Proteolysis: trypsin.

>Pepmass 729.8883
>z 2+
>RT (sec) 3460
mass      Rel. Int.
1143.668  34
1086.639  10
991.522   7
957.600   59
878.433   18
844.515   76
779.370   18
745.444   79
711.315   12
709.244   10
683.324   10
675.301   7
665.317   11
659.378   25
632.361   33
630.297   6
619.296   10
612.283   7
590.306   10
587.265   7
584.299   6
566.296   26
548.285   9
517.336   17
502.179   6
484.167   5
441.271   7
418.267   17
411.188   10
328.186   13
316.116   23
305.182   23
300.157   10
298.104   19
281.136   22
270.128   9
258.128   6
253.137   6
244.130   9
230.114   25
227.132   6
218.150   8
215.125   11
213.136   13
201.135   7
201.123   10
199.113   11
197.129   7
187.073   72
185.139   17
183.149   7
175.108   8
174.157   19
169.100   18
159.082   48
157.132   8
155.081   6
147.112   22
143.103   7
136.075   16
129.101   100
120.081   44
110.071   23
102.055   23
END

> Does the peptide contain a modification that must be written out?
None.

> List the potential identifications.
GEEGELVIDVLSAK
Estimated confidence: 0.99
Lower-ranked matches: none found

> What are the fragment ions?
102.055 -> E immonium | 147.112 -> y1 | 187.073 -> b2 | 201.123 -> y2-NH3 | 218.150 -> y2 | 298.104 -> b3-H2O | 300.157 -> int(GEL) | 305.182 -> y3 | 316.116 -> b3 | 328.186 -> int(VID) | 418.267 -> y4 | 441.271 -> int(LVID) | 484.167 -> b5-H2O | 502.179 -> b5 | 517.336 -> y5 | 632.361 -> y6 | 745.444 -> y7 | 844.515 -> y8 | 957.600 -> y9 | 1086.639 -> y10 | 1143.668 -> y11

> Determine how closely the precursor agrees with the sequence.
theoretical_mz=729.8879; error=+0.5 ppm.

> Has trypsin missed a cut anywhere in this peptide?
No.

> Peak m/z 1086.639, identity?
The ion y10 gives the peak at m/z 1086.639; it corresponds to the last 10 residues (ELVIDVLSAK), charge 1+.